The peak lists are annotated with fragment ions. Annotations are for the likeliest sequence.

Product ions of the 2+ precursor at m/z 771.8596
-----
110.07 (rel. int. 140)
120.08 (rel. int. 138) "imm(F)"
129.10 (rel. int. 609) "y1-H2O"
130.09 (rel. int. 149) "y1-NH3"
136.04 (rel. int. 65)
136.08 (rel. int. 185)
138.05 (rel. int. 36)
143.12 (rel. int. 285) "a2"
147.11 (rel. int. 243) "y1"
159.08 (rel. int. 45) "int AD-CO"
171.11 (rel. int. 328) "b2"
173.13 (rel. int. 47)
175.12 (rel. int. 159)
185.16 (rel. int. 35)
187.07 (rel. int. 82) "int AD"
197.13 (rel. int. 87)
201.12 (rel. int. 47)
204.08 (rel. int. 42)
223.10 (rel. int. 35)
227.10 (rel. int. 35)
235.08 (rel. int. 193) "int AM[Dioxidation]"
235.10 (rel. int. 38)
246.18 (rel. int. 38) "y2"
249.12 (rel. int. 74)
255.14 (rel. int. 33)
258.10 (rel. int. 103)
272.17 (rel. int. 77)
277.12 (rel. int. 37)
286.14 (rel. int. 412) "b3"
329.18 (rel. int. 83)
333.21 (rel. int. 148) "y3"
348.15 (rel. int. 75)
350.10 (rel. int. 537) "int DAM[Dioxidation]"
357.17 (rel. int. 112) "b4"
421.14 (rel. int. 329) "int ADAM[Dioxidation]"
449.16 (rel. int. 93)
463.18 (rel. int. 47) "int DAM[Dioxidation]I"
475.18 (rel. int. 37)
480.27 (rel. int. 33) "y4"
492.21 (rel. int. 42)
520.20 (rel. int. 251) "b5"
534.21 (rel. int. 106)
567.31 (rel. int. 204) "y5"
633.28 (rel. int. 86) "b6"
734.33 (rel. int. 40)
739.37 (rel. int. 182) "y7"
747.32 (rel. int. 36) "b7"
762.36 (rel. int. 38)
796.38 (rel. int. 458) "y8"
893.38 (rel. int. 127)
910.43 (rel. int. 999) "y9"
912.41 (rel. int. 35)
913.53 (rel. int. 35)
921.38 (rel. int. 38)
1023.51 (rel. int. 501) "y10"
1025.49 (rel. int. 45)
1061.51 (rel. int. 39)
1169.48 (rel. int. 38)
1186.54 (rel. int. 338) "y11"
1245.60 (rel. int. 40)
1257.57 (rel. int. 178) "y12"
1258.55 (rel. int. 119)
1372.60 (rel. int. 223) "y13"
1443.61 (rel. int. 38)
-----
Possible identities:
  VADAM[Dioxidation]INGGDSFSVK, fairly confident
Modified residues: dioxidation on M5 | Share of listed intensity explained: 75% | Bond coverage: 12 of 14 | Protein match: Apolipophorins (100120378, A0A7M7G5E8) | Organism: Nasonia vitripennis | Observed mass: 1541.705 Da | Order not fixed by the main ion series: V1-A2, G9-D10

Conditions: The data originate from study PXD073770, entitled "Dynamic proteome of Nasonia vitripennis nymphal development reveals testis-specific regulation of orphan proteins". The sample was sourced from Nasonia vitripennis. Enzyme used for proteolysis: trypsin. Which instrument? Q Exactive HF.